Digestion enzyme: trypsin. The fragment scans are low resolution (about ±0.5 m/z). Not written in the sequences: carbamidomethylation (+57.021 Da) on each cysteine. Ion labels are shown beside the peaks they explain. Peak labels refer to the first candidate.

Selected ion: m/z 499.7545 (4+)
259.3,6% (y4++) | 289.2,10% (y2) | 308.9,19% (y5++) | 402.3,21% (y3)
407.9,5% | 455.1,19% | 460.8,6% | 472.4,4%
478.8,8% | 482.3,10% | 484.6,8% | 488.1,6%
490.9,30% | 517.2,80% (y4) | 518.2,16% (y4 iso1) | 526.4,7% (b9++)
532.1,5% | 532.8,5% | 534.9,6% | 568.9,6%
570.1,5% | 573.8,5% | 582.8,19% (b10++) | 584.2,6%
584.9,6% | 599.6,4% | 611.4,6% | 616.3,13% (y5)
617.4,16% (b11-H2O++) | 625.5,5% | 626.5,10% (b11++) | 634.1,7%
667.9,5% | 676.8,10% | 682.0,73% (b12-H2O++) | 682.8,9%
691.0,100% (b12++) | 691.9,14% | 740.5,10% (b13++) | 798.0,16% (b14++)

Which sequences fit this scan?
VTEDQLHDILSEVDLNR (prob. 0.99)

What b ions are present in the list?
b9, b10, b11, b12, b13 and b14.

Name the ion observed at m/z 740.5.
m/z 740.5 is identified as b13++, representing the first 13 residues (VTEDQLHDILSEV), charge 2+.

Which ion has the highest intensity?
Peak m/z 691.0 -> b12++: the first 12 residues (VTEDQLHDILSE), charge 2+.